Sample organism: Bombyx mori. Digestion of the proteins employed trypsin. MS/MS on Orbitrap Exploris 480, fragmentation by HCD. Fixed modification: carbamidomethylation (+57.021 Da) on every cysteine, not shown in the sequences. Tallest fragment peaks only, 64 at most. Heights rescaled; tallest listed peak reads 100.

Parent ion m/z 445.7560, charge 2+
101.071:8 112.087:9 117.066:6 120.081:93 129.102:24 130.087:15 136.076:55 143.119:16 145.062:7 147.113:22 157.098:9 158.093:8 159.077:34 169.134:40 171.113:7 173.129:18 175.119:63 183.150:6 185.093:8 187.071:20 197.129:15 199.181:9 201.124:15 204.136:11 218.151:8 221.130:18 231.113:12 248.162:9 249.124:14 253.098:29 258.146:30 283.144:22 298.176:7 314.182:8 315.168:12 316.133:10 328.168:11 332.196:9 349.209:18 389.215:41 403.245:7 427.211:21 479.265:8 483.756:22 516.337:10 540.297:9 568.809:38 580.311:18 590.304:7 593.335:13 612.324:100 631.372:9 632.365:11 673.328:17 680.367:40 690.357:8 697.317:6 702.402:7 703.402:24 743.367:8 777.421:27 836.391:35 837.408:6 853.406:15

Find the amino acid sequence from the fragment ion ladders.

Taking the precursor at m/z 445.7560 with its charge of 2+, we get a neutral mass of 889.497 Da.

The y series goes from the C-terminus, and its starting value is water plus a proton (19.018):
y1 147.113: +128.095 = K
y2 248.162: +101.049 = T
y3 349.209: +101.047 = T
y5 593.335: +244.126 = possibly F + P, or L/I + M
y6 680.367: +87.032 = S
y7 777.421: +97.054 = P
Step from the last y ion to MH+: 113.08 = L/I

That gives LPS[244.126]TTK; these steps do not settle the rest. I and L are not distinguished.

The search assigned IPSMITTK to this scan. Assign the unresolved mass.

244.126 Da is MI, whose residues add up to 244.125.
Its calculated mass is 889.494 Da, and the precursor gives 889.497.

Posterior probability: 0.99
Peak annotations: y1 147.113; y2 248.162; y3 349.209; y5 593.335; y6 680.367; y7 777.421; y7 2+ 389.215; b3 298.176; y1-H2O 129.102; y1-NH3 130.087; a2 183.150